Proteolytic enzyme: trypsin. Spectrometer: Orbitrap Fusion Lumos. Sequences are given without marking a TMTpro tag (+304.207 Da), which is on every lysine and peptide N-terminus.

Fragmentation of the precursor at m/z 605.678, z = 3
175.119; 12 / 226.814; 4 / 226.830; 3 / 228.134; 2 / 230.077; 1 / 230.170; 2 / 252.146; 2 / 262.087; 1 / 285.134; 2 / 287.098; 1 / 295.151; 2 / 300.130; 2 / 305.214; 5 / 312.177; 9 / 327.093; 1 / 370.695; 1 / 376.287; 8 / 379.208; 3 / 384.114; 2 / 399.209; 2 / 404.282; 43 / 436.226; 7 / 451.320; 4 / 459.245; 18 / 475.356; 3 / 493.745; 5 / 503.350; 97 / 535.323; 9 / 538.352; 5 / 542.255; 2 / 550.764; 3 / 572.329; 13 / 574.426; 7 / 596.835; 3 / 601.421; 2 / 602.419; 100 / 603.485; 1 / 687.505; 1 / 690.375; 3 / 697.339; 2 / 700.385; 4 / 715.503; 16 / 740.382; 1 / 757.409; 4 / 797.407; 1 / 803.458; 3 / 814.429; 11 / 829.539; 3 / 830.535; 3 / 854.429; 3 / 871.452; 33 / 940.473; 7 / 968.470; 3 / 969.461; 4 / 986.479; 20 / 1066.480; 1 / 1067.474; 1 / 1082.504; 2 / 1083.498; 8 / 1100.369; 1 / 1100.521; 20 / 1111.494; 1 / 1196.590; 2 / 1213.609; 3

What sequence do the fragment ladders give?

A neutral mass of 1814.012 Da follows from the precursor at m/z 605.678 with charge 3+.

The y ions, taken from the C-terminus, build up from water plus a proton (19.018):
y1 175.119: +156.101 = R
y2 312.177: +137.058 = H
y3 459.245: +147.068 = F
y4 572.329: +113.084 = L/I
y5 700.385: +128.056 = Q
y6 757.409: +57.024 = G
y7 814.429: +57.020 = G
y8 871.452: +57.023 = G
y9 986.479: +115.027 = perhaps D
y10 1100.521: +114.042 = N
y11 1213.609: +113.088 = L/I
MH+ exceeds the last y ion by 601.41, corresponding to a gap of unknown composition

For the b series, read from the N-terminus and start from a proton (1.007):
b1 404.282: +403.275 = V with the terminal +304.21
b2 503.350: +99.068 = V
b3 602.419: +99.069 = V
b4 715.503: +113.084 = L/I
b5 829.539: +114.036 = N

These steps get as far as VVVLN[115.027]GGGQLFHR, leaving the gaps open. Leu and Ile weigh the same, so both are written L.

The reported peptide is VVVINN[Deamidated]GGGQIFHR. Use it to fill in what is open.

The gap of 115.027 is N[Deamidated], calculated 115.027.
Whole peptide: calculated 1814.012 Da, measured 1814.012.

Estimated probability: 0.99
Labelled peaks: 175.119: y1; 228.134: int. IN; 230.077: int. NN[Deamidated]; 285.134: int. FH; 287.098: int. NN[Deamidated]G; 295.151: y2-NH3; 300.130: int. GGGQ; 305.214: tag ion; 312.177: y2; 370.695: y6-NH3++; 376.287: a1; 379.208: y6++; 399.209: y7-NH3++; 404.282: b1; 436.226: y8++; 459.245: y3; 475.356: a2; 493.745: y9++; 503.350: b2; 542.255: y10-NH3++; 550.764: y10++; 572.329: y4; 574.426: a3; 602.419: b3; 687.505: a4; 700.385: y5; 715.503: b4; 740.382: y6-NH3; 757.409: y6; 797.407: y7-NH3; 814.429: y7; 829.539: b5; 830.535: b5 isotope; 854.429: y8-NH3; 871.452: y8; 969.461: y9-NH3; 986.479: y9; 1083.498: y10-NH3; 1100.521: y10; 1213.609: y11